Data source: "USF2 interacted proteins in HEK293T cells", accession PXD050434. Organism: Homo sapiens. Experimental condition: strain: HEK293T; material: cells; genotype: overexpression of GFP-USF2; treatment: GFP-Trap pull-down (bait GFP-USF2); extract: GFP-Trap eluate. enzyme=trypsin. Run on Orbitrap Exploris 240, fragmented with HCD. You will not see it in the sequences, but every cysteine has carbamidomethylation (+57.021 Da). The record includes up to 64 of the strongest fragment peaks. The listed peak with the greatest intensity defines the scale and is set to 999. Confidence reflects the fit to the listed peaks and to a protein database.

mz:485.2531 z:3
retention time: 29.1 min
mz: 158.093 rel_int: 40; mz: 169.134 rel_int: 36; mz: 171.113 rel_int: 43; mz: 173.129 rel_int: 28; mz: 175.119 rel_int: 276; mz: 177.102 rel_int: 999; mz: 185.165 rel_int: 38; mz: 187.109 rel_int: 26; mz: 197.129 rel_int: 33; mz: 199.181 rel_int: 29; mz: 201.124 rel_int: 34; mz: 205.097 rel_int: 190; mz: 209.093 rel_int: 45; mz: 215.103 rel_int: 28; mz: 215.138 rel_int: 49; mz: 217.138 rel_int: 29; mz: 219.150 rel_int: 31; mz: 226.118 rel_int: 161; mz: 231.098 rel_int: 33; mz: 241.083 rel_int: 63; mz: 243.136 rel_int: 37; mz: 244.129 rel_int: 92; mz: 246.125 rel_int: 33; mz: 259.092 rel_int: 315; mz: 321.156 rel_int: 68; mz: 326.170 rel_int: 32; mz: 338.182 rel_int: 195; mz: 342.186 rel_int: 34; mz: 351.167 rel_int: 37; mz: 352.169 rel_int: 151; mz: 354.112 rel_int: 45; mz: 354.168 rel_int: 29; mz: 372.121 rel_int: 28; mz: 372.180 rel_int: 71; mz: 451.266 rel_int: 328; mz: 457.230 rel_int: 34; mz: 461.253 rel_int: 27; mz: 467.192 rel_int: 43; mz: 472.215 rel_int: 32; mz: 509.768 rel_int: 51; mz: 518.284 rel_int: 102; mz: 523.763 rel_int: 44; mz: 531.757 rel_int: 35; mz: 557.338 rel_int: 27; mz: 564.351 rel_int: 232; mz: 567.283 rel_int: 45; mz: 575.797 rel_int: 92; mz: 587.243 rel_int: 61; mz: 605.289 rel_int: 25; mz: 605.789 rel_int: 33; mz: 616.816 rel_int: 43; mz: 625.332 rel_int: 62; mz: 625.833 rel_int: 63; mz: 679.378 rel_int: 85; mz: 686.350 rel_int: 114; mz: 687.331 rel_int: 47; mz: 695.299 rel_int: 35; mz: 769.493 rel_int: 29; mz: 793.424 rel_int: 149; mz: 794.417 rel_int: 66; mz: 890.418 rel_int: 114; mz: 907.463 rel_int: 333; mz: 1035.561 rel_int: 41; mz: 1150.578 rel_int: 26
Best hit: GFVDKNNDLLYR
Est. probability: 0.99
Modifications: none; Theoretical neutral mass: 1452.7361 Da; Mass error: +0.9 ppm; Matched intensity: 62%; Bond coverage: 10 of 11; Source protein: Unconventional myosin-Ib (MYO1B, O43795); Location: 525-536; Organism: Homo sapiens; Peptide ends: one end was not made by the enzyme; Residues whose order the peaks leave open: G1-F2
What each peak is: 158.09: y(1)-17 | 175.12: y(1) | 177.10: a(2) | 187.11: internal-VD-28 | 205.10: b(2) | 215.10: internal-VD | 244.13: internal-DK | 321.16: y(2)-17 | 338.18: y(2) | 451.27: y(3) | 472.22: internal-DKNN | 509.77: y(8)-17^2+ | 518.28: y(8)^2+ | 564.35: y(4) | 567.28: y(9)-17^2+ | 575.80: y(9)^2+ | 616.82: y(10)-17^2+ | 625.33: y(10)^2+ | 625.83: y(10)^2+ iso1 | 679.38: y(5) | 793.42: y(6) | 907.46: y(7) | 1035.56: y(8) | 1150.58: y(9)